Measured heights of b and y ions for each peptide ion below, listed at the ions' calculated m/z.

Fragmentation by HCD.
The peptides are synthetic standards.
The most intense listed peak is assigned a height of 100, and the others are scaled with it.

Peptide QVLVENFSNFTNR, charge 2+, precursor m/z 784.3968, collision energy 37
(175.119 31) [y1]
(228.134 84) [b2]
(289.162 13) [y2]
(341.218 46) [b3]
(390.210 18) [y3]
(440.287 3) [b4]
(537.278 17) [y4]
(651.321 20) [y5]
(738.353 53) [y6]
(885.421 34) [y7]
(999.464 66) [y8]
(1128.507 100) [y9]
(1227.575 59) [y10]
(1340.659 61) [y11]
(1439.728 3) [y12]

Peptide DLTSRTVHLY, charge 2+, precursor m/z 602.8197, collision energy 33
(182.081 8) [y1]
(229.118 6) [b2]
(295.165 18) [y2]
(330.166 1) [b3]
(337.677 1) [b6²⁺]
(432.224 9) [y3]
(455.741 100) [b8²⁺]
(488.764 3) [y8²⁺]
(512.283 18) [b9²⁺]
(545.306 6) [y9²⁺]
(573.299 2) [b5]
(674.347 5) [b6]
(773.415 47) [b7]
(875.473 3) [y7]
(910.474 27) [b8]
(976.521 7) [y8]

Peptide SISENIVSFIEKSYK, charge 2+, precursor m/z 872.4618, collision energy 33
(147.113 15) [y1]
(201.123 51) [b2]
(288.155 20) [b3]
(310.176 12) [y2]
(397.208 30) [y3]
(417.198 8) [b4]
(501.269 2) [y8²⁺]
(525.303 33) [y4]
(531.241 23) [b5]
(550.803 3) [y9²⁺]
(607.345 1) [y10²⁺]
(644.325 23) [b6]
(654.346 31) [y5]
(664.366 7) [y11²⁺]
(674.361 4) [b12²⁺]
(728.888 4) [y12²⁺]
(743.393 3) [b7]
(767.430 22) [y6]
(772.404 22) [y13²⁺]
(914.498 24) [y7]
(1001.530 91) [y8]
(1100.599 100) [y9]
(1213.683 21) [y10]
(1327.726 21) [y11]
(1434.747 1) [b13]
(1456.768 6) [y12]
(1543.800 19) [y13]

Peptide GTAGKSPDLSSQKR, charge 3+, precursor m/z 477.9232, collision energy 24
(159.076 20) [b2]
(175.119 3) [y1]
(259.656 6) [y4²⁺]
(287.135 2) [b4]
(303.172 12) [y5²⁺]
(303.214 2) [y2]
(357.674 2) [b8²⁺]
(359.714 58) [y6²⁺]
(414.217 2) [b9²⁺]
(415.230 4) [b5]
(431.272 6) [y3]
(457.733 2) [b10²⁺]
(465.754 9) [y8²⁺]
(502.262 6) [b6]
(509.270 28) [y9²⁺]
(518.305 20) [y4]
(573.317 10) [y10²⁺]
(601.828 51) [y11²⁺]
(605.337 30) [y5]
(629.325 2) [b13²⁺]
(637.347 100) [y12²⁺]
(714.342 37) [b8]
(718.421 6) [y6]
(827.426 6) [b9]
(833.448 1) [y7]
(930.500 7) [y8]
(1017.532 3) [y9]